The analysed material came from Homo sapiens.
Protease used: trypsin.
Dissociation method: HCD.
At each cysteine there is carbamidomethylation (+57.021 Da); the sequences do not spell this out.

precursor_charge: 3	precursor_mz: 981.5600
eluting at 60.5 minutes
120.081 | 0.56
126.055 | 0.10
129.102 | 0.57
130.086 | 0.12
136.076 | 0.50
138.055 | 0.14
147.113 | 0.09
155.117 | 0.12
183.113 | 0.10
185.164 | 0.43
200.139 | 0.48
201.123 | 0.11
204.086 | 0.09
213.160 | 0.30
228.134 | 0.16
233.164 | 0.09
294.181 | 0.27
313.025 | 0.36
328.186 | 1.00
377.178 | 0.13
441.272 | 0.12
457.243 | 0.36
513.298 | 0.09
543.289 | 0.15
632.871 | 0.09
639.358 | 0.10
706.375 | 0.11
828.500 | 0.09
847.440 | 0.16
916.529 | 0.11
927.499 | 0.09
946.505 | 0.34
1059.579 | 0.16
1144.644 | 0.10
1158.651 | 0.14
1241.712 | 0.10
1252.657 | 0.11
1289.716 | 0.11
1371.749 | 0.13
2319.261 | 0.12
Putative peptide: GKIVDLVSELKKDVLM(ox)VLVNYIYFK
Assignment confidence: 90%
Intensity explained: 53%
Cleavages seen: 8 of 24
Source protein: Kallistatin (SERPINA4, P29622)
Residues: 192-216
Fragment ions: 147.113 -> y1, 294.181 -> y2, 457.243 -> y3, 847.440 -> y6, 946.505 -> y7, 1059.579 -> y8, 1158.651 -> y9, 513.298 -> b5, 129.102 -> y1-H2O, 130.086 -> y1-NH3, 328.186 -> internal IVD, 441.272 -> internal IVDL, 120.081 -> imm(F), 136.076 -> imm(Y)